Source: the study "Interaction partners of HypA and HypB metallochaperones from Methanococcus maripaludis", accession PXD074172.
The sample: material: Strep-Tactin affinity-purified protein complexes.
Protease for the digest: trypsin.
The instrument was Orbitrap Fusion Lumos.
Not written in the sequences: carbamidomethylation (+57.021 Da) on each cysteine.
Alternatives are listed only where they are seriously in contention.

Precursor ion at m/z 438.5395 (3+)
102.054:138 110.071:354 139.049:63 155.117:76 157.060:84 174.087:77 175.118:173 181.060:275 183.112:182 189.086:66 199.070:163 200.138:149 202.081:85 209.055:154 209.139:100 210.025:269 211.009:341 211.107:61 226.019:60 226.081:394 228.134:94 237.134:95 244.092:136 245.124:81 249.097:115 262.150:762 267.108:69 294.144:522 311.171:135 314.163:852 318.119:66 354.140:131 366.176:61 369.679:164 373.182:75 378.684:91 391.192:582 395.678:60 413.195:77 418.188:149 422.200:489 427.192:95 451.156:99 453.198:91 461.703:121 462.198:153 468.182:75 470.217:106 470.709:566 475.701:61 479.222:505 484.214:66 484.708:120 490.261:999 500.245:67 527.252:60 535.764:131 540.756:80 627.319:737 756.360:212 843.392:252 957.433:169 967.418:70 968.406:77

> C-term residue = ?
It is arginine (R).

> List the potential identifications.
  ENINSEHVESR (confidence 99%)

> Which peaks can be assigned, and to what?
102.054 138 a1
110.071 354 imm H
139.049 63 unassigned
155.117 76 unassigned
157.060 84 unassigned
174.087 77 internal-NS-CO
175.118 173 y1
181.060 275 unassigned
183.112 182 unassigned
189.086 66 unassigned
199.070 163 unassigned
200.138 149 internal-NI-CO
202.081 85 internal-NS
209.055 154 unassigned
209.139 100 internal-HV-CO
210.025 269 unassigned
211.009 341 unassigned
211.107 61 unassigned
226.019 60 unassigned
226.081 394 b2-H2O
228.134 94 internal-NI
237.134 95 internal-HV
244.092 136 b2
245.124 81 y2-NH3
249.097 115 internal-EH-H2O
262.150 762 y2
267.108 69 internal-EH
294.144 522 unassigned
311.171 135 unassigned
314.163 852 y5²⁺
318.119 66 unassigned
354.140 131 internal-SEH
366.176 61 internal-EHV
369.679 164 y6-H2O²⁺
373.182 75 y3-H2O
378.684 91 y6²⁺
391.192 582 y3
395.678 60 unassigned
413.195 77 y7-H2O²⁺
418.188 149 unassigned
422.200 489 y7²⁺
427.192 95 unassigned
451.156 99 unassigned
453.198 91 unassigned
461.703 121 unassigned
462.198 153 unassigned
468.182 75 internal-NSEH
470.217 106 y8-H2O²⁺
470.709 566 y8-NH3²⁺
475.701 61 unassigned
479.222 505 y8²⁺
484.214 66 unassigned
484.708 120 unassigned
490.261 999 y4
500.245 67 unassigned
527.252 60 y9-NH3²⁺
535.764 131 y9²⁺
540.756 80 unassigned
627.319 737 y5
756.360 212 y6
843.392 252 y7
957.433 169 y8
967.418 70 unassigned
968.406 77 unassigned

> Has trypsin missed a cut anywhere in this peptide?
It has none.

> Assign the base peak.
The signal at m/z 490.261 is annotated y4: the last 4 residues (VESR), charge 1+.